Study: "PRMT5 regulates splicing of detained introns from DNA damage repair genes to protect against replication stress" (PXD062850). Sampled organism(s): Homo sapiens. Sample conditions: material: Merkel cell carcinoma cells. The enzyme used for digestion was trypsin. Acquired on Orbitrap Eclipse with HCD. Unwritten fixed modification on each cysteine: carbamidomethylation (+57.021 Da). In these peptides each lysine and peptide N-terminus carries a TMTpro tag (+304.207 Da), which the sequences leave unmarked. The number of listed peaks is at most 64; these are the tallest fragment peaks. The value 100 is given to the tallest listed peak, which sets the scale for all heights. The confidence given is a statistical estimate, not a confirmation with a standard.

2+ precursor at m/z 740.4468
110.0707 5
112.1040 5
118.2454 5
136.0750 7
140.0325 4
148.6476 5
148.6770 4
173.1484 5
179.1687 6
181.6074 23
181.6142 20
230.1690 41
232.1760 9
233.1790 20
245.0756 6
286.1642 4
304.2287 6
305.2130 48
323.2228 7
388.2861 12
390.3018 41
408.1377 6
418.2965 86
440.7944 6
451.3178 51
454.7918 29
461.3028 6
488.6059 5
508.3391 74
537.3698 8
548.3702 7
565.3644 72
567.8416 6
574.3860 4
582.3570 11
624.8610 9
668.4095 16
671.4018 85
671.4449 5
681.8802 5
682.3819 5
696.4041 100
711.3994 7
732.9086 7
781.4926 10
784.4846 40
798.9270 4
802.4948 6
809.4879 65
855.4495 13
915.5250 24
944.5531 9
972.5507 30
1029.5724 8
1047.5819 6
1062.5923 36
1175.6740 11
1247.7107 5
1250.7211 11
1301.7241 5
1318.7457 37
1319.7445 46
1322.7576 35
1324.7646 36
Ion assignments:
mz,ion
451.3178,y1
508.3391,y2
671.4018,y3
784.4846,y4
915.5250,y5
1062.5923,y6
418.2965,b1
565.3644,b2
696.4041,b3
809.4879,b4
972.5507,b5
1029.5724,b6
390.3018,a1
537.3698,a2
668.4095,a3
781.4926,a4
944.5531,a5
136.0750,immonium Y
305.2130,intact tag
ID: LFMIYGK, 0.99
Mods: only the fixed ones | Elemental formula: C59[13C]14H116N10[15N]4O15S | Calculated monoisotopic mass: 1478.8816 Da | Precursor mass error: -1.8 ppm | Share of listed intensity explained: 61% | Backbone bonds with an ion: 6 of 6 | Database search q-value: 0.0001 | Protein's organism: Homo sapiens | Order taken from the database: none